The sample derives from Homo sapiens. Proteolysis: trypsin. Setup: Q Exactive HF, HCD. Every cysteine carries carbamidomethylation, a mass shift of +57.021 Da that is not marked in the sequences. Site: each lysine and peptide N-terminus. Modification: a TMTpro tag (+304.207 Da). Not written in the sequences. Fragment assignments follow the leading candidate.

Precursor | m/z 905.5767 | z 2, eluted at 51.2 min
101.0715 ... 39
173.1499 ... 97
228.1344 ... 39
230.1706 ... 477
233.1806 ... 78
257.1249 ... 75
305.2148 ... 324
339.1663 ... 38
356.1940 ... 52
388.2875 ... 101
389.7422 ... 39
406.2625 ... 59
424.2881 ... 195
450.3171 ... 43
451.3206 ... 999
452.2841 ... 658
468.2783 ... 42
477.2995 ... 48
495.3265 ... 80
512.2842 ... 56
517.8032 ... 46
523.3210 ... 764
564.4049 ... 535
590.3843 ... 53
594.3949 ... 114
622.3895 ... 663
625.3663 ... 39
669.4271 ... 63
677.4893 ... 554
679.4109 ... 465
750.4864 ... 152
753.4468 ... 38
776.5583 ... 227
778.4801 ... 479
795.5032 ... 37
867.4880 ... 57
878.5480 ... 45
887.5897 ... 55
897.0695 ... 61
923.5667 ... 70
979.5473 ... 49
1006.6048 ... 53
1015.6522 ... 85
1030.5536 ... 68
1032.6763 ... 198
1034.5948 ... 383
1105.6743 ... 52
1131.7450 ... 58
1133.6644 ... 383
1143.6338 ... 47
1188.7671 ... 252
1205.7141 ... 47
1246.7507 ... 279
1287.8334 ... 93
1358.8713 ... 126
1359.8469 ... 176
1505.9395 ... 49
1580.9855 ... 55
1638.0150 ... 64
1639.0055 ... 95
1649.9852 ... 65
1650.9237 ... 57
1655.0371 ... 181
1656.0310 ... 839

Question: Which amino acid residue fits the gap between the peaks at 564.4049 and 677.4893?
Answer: With a residue mass of 113.0841, leucine or isoleucine (L/I) matches the gap of 113.0844.

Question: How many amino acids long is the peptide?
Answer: It has 11 residues.

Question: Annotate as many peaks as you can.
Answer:
- 101.0715: imm. Q
- 228.1344: int VQ
- 257.1249: int QQ
- 305.2148: whole tag
- 356.1940: int VQQ
- 424.2881: a1
- 451.3206: y1
- 452.2841: b1
- 495.3265: a2
- 523.3210: b2
- 564.4049: y2
- 594.3949: a3
- 622.3895: b3
- 677.4893: y3
- 679.4109: b4
- 750.4864: a5
- 776.5583: y4
- 778.4801: b5
- 887.5897: y5-NH3
- 897.0695: precursor-NH3++
- 1006.6048: a7
- 1015.6522: y6-NH3
- 1032.6763: y6
- 1034.5948: b7
- 1105.6743: a8
- 1131.7450: y7
- 1133.6644: b8
- 1188.7671: y8
- 1246.7507: b9
- 1287.8334: y9
- 1358.8713: y10

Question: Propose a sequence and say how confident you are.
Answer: FAVGVQQVLLK
Conf.: 99%